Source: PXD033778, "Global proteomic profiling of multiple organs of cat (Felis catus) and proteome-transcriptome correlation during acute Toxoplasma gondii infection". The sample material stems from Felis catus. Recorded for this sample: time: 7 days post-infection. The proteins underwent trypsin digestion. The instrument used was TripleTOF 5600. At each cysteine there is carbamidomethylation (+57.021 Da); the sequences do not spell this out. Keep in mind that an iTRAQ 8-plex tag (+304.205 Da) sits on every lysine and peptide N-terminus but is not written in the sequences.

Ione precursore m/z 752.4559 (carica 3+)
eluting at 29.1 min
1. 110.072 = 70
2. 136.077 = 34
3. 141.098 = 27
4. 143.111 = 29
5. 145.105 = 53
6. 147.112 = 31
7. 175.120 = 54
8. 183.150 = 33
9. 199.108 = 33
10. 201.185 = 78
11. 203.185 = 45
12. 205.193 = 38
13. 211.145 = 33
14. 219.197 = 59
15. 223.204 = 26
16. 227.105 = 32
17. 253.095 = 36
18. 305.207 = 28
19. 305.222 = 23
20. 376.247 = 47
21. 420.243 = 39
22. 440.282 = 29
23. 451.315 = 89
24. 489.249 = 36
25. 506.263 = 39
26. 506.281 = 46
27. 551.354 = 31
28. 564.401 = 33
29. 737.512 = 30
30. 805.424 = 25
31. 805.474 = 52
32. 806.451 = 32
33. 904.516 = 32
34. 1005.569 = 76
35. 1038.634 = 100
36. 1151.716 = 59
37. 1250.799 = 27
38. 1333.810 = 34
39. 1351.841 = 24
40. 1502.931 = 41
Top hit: KTAELVTVTVVPAYR [confident]
PTMs: only the fixed ones | Theoretical neutral mass: 2254.3510 Da | Mass error: -2.3 ppm | Backbone bonds with an ion: 7 of 14 | Protein: Ubiquitin-like domain-containing protein (OASL, A0ABI7YZC6) | Residues: 144-158 | Protein's organism: Felis catus | Observed mass: 2254.346 Da
Fragment matches: imm. Y 136.077, y1 175.120, y4-NH3 489.249, y4 506.263, b1 737.512, y8 904.516, y9 1005.569, b4 1038.634, b5 1151.716, b6 1250.799, b7-H2O 1333.810, b7 1351.841